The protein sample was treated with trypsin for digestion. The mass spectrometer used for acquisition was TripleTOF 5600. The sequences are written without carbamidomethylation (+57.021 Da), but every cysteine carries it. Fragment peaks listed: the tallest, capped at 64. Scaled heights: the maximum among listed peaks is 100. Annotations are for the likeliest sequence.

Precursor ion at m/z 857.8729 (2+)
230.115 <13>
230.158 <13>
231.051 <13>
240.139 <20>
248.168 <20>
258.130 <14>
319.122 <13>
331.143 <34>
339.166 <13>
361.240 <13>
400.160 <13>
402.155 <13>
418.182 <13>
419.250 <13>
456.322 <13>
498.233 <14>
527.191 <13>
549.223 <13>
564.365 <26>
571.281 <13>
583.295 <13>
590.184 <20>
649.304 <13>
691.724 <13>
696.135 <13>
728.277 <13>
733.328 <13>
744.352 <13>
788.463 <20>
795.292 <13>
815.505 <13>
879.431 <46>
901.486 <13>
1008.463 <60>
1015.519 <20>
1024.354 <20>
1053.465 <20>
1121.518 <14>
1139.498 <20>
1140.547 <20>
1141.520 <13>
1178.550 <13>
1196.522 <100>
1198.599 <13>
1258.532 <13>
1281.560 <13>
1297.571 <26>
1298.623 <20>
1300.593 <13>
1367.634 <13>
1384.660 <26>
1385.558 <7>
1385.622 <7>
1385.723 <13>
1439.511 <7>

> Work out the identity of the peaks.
{"361.240": "y_3", "879.431": "y_7", "1008.463": "y_8", "1139.498": "y_9", "1196.522": "y_10", "1297.571": "y_11", "649.304": "y_11++", "331.143": "b_3", "418.182": "b_4", "400.160": "b_4-H2O"}

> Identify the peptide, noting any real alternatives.
VACSTGMEECQTLTK, confident

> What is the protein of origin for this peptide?
Aminopeptidase (anpepb, A0A8C7W899), residues 778 to 792; it is shared, with other genes numbering 1.